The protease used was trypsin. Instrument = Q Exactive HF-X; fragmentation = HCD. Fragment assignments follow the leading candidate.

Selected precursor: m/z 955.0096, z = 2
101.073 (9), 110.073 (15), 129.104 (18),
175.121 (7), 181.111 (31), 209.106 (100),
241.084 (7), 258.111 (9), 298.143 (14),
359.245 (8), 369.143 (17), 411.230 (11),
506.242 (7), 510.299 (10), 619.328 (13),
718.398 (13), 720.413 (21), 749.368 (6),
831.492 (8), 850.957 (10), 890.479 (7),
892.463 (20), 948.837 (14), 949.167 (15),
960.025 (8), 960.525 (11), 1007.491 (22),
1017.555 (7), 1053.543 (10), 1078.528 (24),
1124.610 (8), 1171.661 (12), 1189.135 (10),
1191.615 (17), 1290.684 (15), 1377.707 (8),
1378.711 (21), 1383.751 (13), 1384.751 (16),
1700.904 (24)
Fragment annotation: 175.121 = y1 +R, 720.413 = y6, 892.463 = y8 +GD, 1007.491 = y9 +N(+0.98), 1078.528 = y10 +A, 1191.615 = y11 +L, 1290.684 = y12 +V, 1700.904 = y16, 850.957 = y16^2, 209.106 = b2 +HA, 506.242 = b5 +PEA, 619.328 = b6 +I, 718.398 = b7 +V, 1017.555 = b10 +LAN(+0.98), 181.111 = a2, 298.143 = int APE, 411.230 = int PEAI, 510.299 = int PEAIV, 110.073 = imm(H)
Interpretation: HAPEAIVLAN(+0.98)GDSPIFTR - confident, 99%
Modifications: deamidation on N10
Error: +16.0 ppm
Observed mass: 1908.005 Da